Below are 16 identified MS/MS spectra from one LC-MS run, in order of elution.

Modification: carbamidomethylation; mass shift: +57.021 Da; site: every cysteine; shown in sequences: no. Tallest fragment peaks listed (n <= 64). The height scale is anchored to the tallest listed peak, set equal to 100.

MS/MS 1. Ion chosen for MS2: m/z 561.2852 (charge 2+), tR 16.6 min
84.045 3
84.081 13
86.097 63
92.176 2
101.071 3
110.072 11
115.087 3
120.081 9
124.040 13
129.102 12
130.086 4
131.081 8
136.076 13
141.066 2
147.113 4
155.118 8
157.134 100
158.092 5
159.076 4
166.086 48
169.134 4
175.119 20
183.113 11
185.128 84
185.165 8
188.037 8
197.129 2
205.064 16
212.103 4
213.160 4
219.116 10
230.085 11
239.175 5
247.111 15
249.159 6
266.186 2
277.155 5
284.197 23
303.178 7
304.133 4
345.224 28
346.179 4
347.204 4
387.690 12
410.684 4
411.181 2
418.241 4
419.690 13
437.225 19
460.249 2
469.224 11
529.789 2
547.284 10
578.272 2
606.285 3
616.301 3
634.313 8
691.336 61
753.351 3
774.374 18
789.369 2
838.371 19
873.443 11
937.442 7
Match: AIVM[Oxidation]GSSDGLR, probability 0.99
PTMs: oxidation on M4; Formula: C45H80N14O17S; Bond coverage: 8 of 10; Protein match: ATP synthase subunit beta (atpD, B6EHG4)
Assignments:
86.10,immonium L/I
157.13,a2+
158.09,y1-NH3+
175.12,y1+
185.13,b2+
185.17,internal-IV-CO
205.06,internal-M[Oxidation]G
213.16,internal-IV
219.12,internal-VM[Oxidation]-CO
247.11,internal-VM[Oxidation]
266.19,b3-H2O+
284.20,b3+
304.13,internal-VM[Oxidation]G
345.22,y3+
387.69,y8-CH4SO++
410.68,y8-H2O++
411.18,y8-NH3++
419.69,y8++
437.23,y9-CH4SO++
460.25,y4+
469.22,y9++
547.28,y5+
616.30,y6-H2O+
634.31,y6+
691.34,y7+
774.37,y8-CH4SO+
838.37,y8+
873.44,y9-CH4SO+
937.44,y9+

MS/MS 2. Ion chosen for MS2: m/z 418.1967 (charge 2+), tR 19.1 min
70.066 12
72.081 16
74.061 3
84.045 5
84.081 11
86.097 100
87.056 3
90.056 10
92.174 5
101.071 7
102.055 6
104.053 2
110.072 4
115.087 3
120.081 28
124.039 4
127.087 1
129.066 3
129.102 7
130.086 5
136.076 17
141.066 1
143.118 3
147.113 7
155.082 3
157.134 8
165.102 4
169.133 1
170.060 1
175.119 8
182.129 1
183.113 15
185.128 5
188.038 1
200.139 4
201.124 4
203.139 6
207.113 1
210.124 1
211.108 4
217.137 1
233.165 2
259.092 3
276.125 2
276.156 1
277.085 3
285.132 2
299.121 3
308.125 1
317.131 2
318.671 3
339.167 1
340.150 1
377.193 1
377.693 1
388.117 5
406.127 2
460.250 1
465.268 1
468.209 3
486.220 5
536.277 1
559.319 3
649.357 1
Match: QVEEM[Oxidation]LA, probability 0.98
PTMs: oxidation on M5; Formula: C34H58N8O14S; Bond coverage: 3 of 6; Protein match: Large ribosomal subunit protein uL4 (rplD, B6EPS6)
Assignments:
72.08,immonium V
84.05,immonium E-H2O
86.10,immonium L/I
90.06,y1+
101.07,a1+
102.06,immonium E
104.05,immonium M
185.13,y2-H2O+
200.14,a2+
203.14,y2+
210.12,b2-H2O+
211.11,b2-NH3+
259.09,internal-EE
277.09,internal-EM[Oxidation]
339.17,b3-H2O+
340.15,b3-NH3+
388.12,internal-EEM[Oxidation]-H2O
406.13,internal-EEM[Oxidation]
468.21,b4-H2O+
486.22,b4+

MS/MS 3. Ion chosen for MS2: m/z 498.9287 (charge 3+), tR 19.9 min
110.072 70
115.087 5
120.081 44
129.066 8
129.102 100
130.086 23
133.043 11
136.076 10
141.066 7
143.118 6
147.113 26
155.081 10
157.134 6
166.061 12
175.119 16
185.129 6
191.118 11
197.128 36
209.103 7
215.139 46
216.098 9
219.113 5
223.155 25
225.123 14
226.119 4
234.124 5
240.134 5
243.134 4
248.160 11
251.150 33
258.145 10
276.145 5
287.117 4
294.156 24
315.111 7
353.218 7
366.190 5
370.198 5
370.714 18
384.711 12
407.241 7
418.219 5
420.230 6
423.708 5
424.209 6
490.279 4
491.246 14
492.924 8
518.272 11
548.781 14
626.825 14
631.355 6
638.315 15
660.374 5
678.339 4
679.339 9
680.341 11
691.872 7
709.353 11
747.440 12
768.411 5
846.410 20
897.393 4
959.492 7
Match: ELGVHIHAFSQEK, probability 0.99
PTMs: none; Formula: C67H103N19O20; Bond coverage: 8 of 12; Protein match: Phosphatase (yidA, B6EQW3)
Assignments:
110.07,immonium H
120.08,immonium F
129.10,y1-H2O+
130.09,y1-NH3+
147.11,y1+
191.12,internal-AF-CO
209.10,internal-HA
215.14,a2+
216.10,internal-SQ
219.11,internal-AF
223.16,internal-HI-CO
225.12,b2-H2O+
243.13,b2+
251.15,internal-HI
258.15,y2-H2O+
294.16,internal-GVH
384.71,b7-H2O++
407.24,internal-LGVH
418.22,y11+++
420.23,b8-H2O++
423.71,y7++
491.25,y4+
492.92,p-H2O+++
518.27,b5-H2O+
548.78,y9++
626.83,y11++
631.36,b6-H2O+
638.32,y5+
709.35,y6+
768.41,b7-H2O+
846.41,y7+
959.49,y8+

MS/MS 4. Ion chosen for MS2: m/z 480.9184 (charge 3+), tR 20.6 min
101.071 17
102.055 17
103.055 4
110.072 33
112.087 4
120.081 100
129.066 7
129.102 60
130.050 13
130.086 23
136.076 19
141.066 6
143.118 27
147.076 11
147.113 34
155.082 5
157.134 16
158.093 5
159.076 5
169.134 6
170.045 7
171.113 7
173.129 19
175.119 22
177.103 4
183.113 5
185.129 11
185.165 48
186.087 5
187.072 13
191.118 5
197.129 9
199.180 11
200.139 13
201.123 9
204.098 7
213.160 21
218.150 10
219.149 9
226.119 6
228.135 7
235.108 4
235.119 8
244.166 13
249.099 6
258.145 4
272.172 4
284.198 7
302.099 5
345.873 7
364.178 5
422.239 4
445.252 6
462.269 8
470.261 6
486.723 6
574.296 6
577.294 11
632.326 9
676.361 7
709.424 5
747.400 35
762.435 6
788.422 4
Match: AGIEHFHNLGFAK, probability 0.90
PTMs: none; Formula: C67H97N19O17; Bond coverage: 5 of 12; Protein match: Isoleucine--tRNA ligase (ileS, B6EMY6)
Assignments:
101.07,a2+
102.06,immonium E
110.07,immonium H
120.08,immonium F
129.07,b2+
129.10,y1-H2O+
130.09,y1-NH3+
147.11,y1+
183.11,y3++
200.14,y2-H2O+
201.12,y2-NH3+
218.15,y2+
422.24,y4+

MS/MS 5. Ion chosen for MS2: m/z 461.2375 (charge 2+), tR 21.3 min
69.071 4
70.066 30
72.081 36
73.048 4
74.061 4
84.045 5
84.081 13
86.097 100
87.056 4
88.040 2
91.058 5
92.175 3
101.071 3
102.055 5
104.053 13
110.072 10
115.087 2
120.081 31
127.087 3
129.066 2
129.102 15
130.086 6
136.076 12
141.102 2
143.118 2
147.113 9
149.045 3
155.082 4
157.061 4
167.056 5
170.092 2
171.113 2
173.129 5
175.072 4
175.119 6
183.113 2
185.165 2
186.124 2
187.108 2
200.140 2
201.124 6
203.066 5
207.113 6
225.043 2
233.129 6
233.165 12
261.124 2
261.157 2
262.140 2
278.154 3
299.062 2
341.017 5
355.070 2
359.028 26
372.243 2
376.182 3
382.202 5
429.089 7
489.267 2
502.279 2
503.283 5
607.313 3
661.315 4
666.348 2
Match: IFGDINDK, probability 0.95
PTMs: none; Formula: C41H64N10O14; Bond coverage: 5 of 7
Assignments:
84.08,immonium K-NH3
86.10,immonium L/I
87.06,immonium N
88.04,immonium D
120.08,immonium F
129.10,y1-H2O+
130.09,y1-NH3+
147.11,y1+
233.17,a2+
261.16,b2+
262.14,y2+
376.18,y3+
489.27,y4+
661.32,y6+

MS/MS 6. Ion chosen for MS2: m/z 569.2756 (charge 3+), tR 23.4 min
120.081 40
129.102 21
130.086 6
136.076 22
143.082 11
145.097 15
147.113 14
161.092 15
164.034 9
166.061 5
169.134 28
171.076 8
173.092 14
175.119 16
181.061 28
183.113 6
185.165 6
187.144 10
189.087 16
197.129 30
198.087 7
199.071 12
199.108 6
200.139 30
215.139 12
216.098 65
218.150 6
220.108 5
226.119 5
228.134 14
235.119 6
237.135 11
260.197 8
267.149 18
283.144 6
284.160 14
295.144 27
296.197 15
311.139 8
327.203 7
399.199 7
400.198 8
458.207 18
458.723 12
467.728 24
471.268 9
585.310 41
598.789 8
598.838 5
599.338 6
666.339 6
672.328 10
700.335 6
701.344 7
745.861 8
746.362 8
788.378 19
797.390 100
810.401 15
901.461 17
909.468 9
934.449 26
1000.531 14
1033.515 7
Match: SQFFYVHPDNPQAR, probability 0.99
PTMs: none; Formula: C78H108N22O22; Bond coverage: 10 of 13; Protein match: YrdC-like domain-containing protein (VSAL_I1156, B6EJA9)
Assignments:
120.08,immonium F
136.08,immonium Y
175.12,y1+
198.09,b2-H2O+
199.07,b2-NH3+
216.10,b2+
226.12,internal-PQ
235.12,internal-HP
237.14,internal-VH
267.15,internal-FF-CO
283.14,internal-FY-CO
295.14,internal-FF
311.14,internal-FY
399.20,y7++
400.20,internal-YVH
458.21,internal-FFY
458.72,y8-H2O++
467.73,y8++
471.27,y4+
585.31,y5+
598.79,y10++
672.33,y11++
700.34,y6+
745.86,y12++
746.36,y12++ isotope
797.39,y7+
934.45,y8+
1033.52,y9+

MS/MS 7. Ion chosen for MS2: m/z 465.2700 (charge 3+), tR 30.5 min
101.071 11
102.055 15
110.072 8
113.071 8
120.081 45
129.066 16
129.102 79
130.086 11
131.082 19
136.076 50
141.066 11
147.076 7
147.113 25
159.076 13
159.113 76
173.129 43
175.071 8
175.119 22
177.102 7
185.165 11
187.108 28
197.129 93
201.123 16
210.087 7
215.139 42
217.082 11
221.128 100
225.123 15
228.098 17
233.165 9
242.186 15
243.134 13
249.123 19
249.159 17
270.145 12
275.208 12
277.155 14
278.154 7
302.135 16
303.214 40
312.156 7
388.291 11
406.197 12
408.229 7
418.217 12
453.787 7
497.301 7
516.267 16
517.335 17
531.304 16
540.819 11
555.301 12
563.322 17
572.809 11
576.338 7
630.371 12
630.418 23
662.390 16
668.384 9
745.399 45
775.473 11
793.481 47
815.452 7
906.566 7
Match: ELASSIYLELKK, probability 0.99
PTMs: none; Formula: C64H108N14O20; Bond coverage: 10 of 11; Protein match: Methionine--tRNA ligase (metG, B6EIY5)
Assignments:
102.06,a1+
129.10,y1-H2O+
130.09,y1-NH3+
136.08,immonium Y
147.11,y1+
215.14,a2+
225.12,b2-H2O+
243.13,b2+
275.21,y2+
388.29,y3+
406.20,internal-YLE
453.79,y7++
497.30,y8++
517.34,y4+
540.82,y9++
576.34,y10++
630.42,y5+
775.47,y6-H2O+
793.48,y6+
906.57,y7+

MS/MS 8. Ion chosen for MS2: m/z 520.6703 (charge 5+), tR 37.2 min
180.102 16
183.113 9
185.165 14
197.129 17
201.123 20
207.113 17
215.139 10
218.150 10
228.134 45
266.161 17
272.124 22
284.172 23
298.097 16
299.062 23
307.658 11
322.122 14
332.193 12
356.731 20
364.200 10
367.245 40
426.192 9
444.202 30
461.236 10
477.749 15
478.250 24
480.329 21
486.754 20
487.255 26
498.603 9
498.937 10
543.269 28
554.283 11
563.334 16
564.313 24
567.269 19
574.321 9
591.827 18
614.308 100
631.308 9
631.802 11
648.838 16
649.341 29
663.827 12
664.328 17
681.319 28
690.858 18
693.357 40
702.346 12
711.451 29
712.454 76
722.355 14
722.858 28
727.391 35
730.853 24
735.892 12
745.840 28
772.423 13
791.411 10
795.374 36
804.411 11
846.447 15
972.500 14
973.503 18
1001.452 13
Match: AVVPMHTFGHPVELDELIAVCHK, probability 0.90
PTMs: only the fixed ones; Formula: C117H183N31O32S2; Bond coverage: 5 of 22; Protein match: DegT/DnrJ/EryC1/StrS aminotransferase (VSAL_I0171, B6EPC8)
Assignments:
266.16,y2-H2O+
284.17,y2+
307.66,y5++
364.20,y6++
426.19,y3-H2O+
444.20,y3+
543.27,y4+
614.31,y5+
727.39,y6+
Probable co-eluting peptide: GDVISLPATELEGQK (3+, m/z 519.61): b3+ 272.12, y3+ 332.19, y4+ 461.24, y5+ 574.32, y7+ 804.41, y9+ 972.50

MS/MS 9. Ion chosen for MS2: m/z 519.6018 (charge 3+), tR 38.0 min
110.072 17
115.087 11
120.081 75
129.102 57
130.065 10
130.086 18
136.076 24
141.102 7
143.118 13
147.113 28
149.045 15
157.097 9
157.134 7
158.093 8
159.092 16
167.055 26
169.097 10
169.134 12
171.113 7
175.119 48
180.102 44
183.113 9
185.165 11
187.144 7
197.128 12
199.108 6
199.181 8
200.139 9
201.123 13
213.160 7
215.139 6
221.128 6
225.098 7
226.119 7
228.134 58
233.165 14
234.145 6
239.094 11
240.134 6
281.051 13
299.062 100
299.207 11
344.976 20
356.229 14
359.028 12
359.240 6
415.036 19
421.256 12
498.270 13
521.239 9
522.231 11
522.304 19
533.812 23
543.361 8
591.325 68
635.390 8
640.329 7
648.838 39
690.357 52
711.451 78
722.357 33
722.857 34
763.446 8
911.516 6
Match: IM[Oxidation]DDRFGALTFVR, probability 0.99
PTMs: oxidation on M2; Formula: C69H109N19O20S; Bond coverage: 9 of 12; Protein match: Elongation factor G (fusA, B6ENH1)
Assignments:
120.08,immonium F
158.09,y1-NH3+
175.12,y1+
197.13,b2-CH4SO+
421.26,y3+
498.27,p-CH4SO+++
522.30,y4+
533.81,y9++
591.33,y10++
635.39,y5+
640.33,y11-NH3++
648.84,y11++
690.36,y12-CH4SO++
722.36,y12++
722.86,y12++ isotope
763.45,y7+

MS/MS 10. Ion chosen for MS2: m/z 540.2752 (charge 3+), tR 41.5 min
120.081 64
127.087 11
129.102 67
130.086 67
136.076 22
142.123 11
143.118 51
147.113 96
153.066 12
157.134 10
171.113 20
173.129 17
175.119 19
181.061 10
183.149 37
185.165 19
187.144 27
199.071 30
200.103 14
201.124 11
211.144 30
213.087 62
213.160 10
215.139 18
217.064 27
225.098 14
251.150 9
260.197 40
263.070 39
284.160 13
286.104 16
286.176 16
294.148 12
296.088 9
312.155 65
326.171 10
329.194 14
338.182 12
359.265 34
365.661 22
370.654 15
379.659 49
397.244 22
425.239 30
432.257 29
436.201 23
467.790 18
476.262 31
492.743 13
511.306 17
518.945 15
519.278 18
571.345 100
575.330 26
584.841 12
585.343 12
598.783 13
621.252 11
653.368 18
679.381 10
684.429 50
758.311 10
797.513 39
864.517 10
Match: M[Oxidation]DSTFSHLLPDVIK, probability 0.99
PTMs: oxidation on M1; Formula: C72H115N17O23S; Bond coverage: 10 of 13; Protein match: 3'(2'),5'-bisphosphate nucleotidase CysQ (cysQ, B6ENV9)
Assignments:
120.08,immonium F
129.10,y1-H2O+
130.09,y1-NH3+
147.11,y1+
199.07,b2-CH4SO+
260.20,y2+
263.07,b2+
286.10,b3-CH4SO+
286.18,y5++
312.16,internal-PDV
326.17,internal-LPD
338.18,internal-SHL
359.27,y3+
425.24,internal-LPDV
467.79,y8++
511.31,y9++
518.95,p-CH4SO+++
519.28,p-CH4SO+++ isotope
571.35,y5+
584.84,y10++
585.34,y10++ isotope
621.25,b6-CH4SO+
684.43,y6+
758.31,b7-CH4SO+
797.51,y7+

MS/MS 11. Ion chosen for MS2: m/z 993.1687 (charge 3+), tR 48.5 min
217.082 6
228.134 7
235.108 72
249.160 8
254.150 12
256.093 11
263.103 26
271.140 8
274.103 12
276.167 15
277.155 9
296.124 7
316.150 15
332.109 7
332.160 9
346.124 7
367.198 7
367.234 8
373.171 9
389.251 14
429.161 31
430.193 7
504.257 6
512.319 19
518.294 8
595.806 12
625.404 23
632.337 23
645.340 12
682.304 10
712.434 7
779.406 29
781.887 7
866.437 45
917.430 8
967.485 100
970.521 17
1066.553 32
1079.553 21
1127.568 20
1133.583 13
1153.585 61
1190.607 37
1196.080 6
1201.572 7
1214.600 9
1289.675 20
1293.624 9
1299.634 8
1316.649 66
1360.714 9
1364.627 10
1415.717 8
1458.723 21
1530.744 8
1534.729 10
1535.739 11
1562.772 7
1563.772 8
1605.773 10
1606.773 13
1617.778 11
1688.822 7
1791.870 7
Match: KAAQILSEEYGVASDVYSVTSFNELTR, probability 0.99
PTMs: none; Formula: C131H205N33O46; Bond coverage: 20 of 26; Protein match: Pyruvate dehydrogenase E1 component (aceE, B6ELF6)
Assignments:
217.08,internal-SE
228.13,internal-GVA
235.11,internal-SF
254.15,b3-NH3+
256.09,internal-ASD-H2O
271.14,internal-AAQ
274.10,internal-ASD
276.17,y2+
346.12,internal-SEE
373.17,internal-VASD
389.25,y3+
512.32,b5+
518.29,y4+
595.81,b11++
625.40,b6+
632.34,y5+
645.34,b12++
712.43,b7+
779.41,y6+
781.89,b15++
866.44,y7+
967.49,y8+
970.52,b9+
1066.55,y9+
1133.58,b10+
1153.59,y10+
1190.61,b11+
1289.68,b12+
1299.63,y11-NH3+
1316.65,y11+
1360.71,b13+
1415.72,y12+
1530.74,y13+
1562.77,b15+
1563.77,b15+ isotope
1617.78,y14+
1688.82,y15+
Probable co-eluting peptide: SLDVNPFSPIGVDEDQVR (2+, m/z 993.99): b3+ 316.15, y8+ 917.43, b11+ 1127.57, y11+ 1214.60, y13+ 1458.72

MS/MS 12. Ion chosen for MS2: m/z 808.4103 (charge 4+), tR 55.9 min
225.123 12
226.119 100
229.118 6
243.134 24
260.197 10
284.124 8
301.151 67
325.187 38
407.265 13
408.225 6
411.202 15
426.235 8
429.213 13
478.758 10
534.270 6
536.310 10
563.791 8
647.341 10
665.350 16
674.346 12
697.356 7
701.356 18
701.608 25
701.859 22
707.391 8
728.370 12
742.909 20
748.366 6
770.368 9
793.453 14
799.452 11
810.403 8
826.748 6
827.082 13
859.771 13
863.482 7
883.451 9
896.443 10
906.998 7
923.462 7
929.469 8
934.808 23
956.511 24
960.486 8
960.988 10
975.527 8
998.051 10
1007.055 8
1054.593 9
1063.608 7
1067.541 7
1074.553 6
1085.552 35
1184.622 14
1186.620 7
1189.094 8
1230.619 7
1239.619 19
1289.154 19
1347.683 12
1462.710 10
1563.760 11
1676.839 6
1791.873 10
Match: ELWPQVTTENLKDLTDYVEYKEEFLK, probability 0.99
PTMs: none; Formula: C149H224N32O48; Bond coverage: 19 of 25; Protein match: Enoyl-[acyl-carrier-protein] reductase [NADH] (fabV, B6EHQ2)
Assignments:
225.12,b2-H2O+
226.12,internal-PQ
229.12,internal-DL
243.13,b2+
260.20,y2+
325.19,internal-PQV
407.27,y3+
411.20,b3-H2O+
426.24,internal-PQVT
429.21,b3+
478.76,y7++
534.27,y8-H2O++
536.31,y4+
647.34,y5-H2O+
665.35,y5+
674.35,y10++
701.36,y23++++
701.61,y23++++ isotope
701.86,y23++++ 2nd isotope
793.45,y6+
826.75,y20+++
827.08,y20+++ isotope
859.77,y21+++
896.44,y14++
934.81,y23+++
956.51,y7+
960.49,y15++
960.99,y15++ isotope
1067.54,y8-H2O+
1085.55,y8+
1184.62,y9+
1189.09,y19++
1230.62,y20-H2O++
1239.62,y20++
1289.15,y21++
1347.68,y10+
1462.71,y11+
1563.76,y12+
1676.84,y13+
1791.87,y14+

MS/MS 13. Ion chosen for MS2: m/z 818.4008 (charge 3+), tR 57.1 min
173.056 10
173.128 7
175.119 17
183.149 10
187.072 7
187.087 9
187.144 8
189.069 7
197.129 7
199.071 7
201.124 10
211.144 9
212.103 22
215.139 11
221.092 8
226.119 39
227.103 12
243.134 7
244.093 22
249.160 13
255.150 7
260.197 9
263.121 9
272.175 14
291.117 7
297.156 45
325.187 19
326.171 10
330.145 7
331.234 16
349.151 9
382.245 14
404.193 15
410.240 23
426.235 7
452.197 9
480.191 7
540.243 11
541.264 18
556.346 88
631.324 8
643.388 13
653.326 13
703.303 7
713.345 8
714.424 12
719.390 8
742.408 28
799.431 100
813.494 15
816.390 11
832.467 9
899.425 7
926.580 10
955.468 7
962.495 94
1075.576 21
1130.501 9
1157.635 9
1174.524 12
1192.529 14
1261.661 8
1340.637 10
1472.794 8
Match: GMSGFPNLTDTAWLYGGEPQAIK, probability 0.90
PTMs: none; Formula: C111H165N27O34S; Bond coverage: 10 of 22; Protein match: Cbb3-type cytochrome c oxidase subunit (VSAL_I1566, B6ELT3)
Assignments:
187.07,internal-GE
187.14,internal-LT-CO
189.07,b2+
197.13,internal-LT-H2O
212.10,internal-PN
215.14,internal-LT
221.09,internal-YG
226.12,internal-PQ
227.10,internal-EP
244.09,internal-GGE
260.20,y2+
297.16,internal-PQA
325.19,internal-PNL
331.23,y3+
410.24,internal-PQAI
426.24,internal-PNLT
452.20,a5+
480.19,b5+
541.26,internal-PNLTD
556.35,y5+
742.41,y7+
799.43,y8+
962.50,y9+
1075.58,y10+
1174.52,b12-H2O+
1192.53,b12+
1261.66,y11+

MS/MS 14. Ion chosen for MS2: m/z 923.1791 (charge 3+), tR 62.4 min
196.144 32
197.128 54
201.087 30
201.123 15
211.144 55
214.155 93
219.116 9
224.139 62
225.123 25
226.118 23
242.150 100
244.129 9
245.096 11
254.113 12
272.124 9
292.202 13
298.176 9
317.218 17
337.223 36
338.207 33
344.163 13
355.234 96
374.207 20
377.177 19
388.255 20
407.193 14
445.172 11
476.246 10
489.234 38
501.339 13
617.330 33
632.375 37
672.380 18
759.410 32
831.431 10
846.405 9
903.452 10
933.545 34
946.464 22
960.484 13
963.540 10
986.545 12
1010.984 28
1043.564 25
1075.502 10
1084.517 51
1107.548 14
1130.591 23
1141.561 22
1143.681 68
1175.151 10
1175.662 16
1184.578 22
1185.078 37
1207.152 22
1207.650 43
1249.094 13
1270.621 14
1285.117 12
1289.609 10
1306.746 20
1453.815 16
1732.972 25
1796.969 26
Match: QLLPIYDKPM[Oxidation]VFYPISTLMLAGIK, probability 0.90
PTMs: oxidation on M10; Formula: C132H211N27O33S2; Bond coverage: 11 of 23; Protein match: Glucose-1-phosphate thymidylyltransferase (rmlA, B6EHC7)
Assignments:
201.12,internal-IS
211.14,internal-LP
214.16,a2+
224.14,b2-H2O+
225.12,b2-NH3+
242.15,b2+
244.13,internal-DK
245.10,internal-PM[Oxidation]
298.18,internal-PIS
317.22,y3+
337.22,b3-H2O+
338.21,b3-NH3+
344.16,internal-PM[Oxidation]V
355.23,b3+
374.21,internal-PIY
388.26,y4+
407.19,internal-YDK
489.23,internal-PIYD
501.34,y5+
617.33,internal-PIYDK
632.38,y6+
933.55,y9+
1143.68,y11+
1175.15,y21-CH4SO++
1175.66,y21-CH4SO++ isotope
1207.15,y21++
1207.65,y21++ isotope
1306.75,y12+
1453.82,y13+
1732.97,y16-CH4SO+
1796.97,y16+

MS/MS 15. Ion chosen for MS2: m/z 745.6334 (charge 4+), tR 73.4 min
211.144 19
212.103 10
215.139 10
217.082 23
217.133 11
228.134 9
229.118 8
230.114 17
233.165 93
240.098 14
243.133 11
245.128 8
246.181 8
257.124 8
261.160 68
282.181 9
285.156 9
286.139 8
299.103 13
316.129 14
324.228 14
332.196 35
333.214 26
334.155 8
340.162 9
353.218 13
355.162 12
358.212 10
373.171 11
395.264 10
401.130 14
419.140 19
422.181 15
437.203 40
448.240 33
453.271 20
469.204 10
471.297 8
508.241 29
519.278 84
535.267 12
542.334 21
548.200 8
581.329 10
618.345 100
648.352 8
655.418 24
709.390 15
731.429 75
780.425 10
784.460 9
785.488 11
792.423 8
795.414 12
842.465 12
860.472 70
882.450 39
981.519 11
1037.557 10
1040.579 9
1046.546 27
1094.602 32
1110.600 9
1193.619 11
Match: FIAPLLEQQTQVSESDFWEIVADSVK, probability 0.99
PTMs: none; Formula: C136H207N31O44; Bond coverage: 15 of 25; Protein match: Bisucaberin biosynthesis protein C (bibC, B6EP94)
Assignments:
211.14,internal-PL
212.10,internal-QT-H2O
215.14,internal-LE-CO
217.08,internal-SE
228.13,internal-QV
230.11,internal-QT
233.17,a2+
243.13,internal-LE
246.18,y2+
257.12,internal-QQ
261.16,b2+
282.18,internal-IAP
286.14,internal-VAD
316.13,internal-WE
324.23,internal-PLL
332.20,b3+
333.21,y3+
334.16,internal-FW
373.17,internal-VADS
395.26,internal-IAPL
419.14,internal-SESD
448.24,y4+
453.27,internal-PLLE
519.28,y5+
542.33,b5+
581.33,internal-PLLEQ
618.35,y6+
655.42,b6+
709.39,internal-PLLEQQ
731.43,y7+
784.46,b7+
842.47,y8-H2O+
860.47,y8+
1040.58,b9+
1046.55,y9+
1193.62,y10+

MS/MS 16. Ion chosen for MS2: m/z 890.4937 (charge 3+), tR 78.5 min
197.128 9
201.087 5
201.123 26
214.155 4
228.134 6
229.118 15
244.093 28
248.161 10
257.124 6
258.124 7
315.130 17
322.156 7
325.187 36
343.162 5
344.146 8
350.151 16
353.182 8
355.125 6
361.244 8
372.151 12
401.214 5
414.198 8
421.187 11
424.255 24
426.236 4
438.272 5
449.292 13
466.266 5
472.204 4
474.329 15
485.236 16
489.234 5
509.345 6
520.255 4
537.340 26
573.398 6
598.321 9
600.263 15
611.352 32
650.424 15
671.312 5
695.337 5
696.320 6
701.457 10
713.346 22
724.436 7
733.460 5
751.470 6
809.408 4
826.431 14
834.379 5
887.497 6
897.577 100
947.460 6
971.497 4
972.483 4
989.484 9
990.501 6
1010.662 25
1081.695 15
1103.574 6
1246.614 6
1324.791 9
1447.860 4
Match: DLDQQLIYWAVDQAIPVQVLLTK, probability 0.99
PTMs: none; Formula: C124H197N29O36; Bond coverage: 16 of 22; Protein match: Probable GTP-binding protein EngB (engB, B6EPK9)
Assignments:
197.13,internal-PV
201.12,a2+
228.13,internal-VQ
229.12,b2+
244.09,internal-DQ
248.16,y2+
257.12,internal-QQ
258.12,internal-WA
315.13,internal-DQA
322.16,internal-YW-CO
325.19,internal-PVQ
343.16,internal-VDQ
344.15,b3+
350.15,internal-YW
361.24,y3+
372.15,internal-DQQ
414.20,internal-AVDQ
421.19,internal-YWA
424.26,internal-PVQV
438.27,internal-IPVQ
449.29,y8++
472.20,b4+
474.33,y4+
485.24,internal-LDQQ
520.26,internal-YWAV
537.34,internal-PVQVL
573.40,y5+
600.26,b5+
650.42,internal-PVQVLL
695.34,b6-H2O+
696.32,b6-NH3+
701.46,y6+
713.35,b6+
809.41,b7-NH3+
826.43,b7+
897.58,y8+
1010.66,y9+
1081.70,y10+
1246.61,b10+
1324.79,y12+

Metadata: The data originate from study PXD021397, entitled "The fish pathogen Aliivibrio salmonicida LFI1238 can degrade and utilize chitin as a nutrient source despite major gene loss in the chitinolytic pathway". The sample analysed here came from Aliivibrio salmonicida LFI1238. Recorded for this sample: strain: LFI1238; medium: minimal medium with 1% beta-chitin as sole carbon source; time: mid-exponential phase. Proteolysis: trypsin. Mass spectrometer Q Exactive, fragmentation HCD.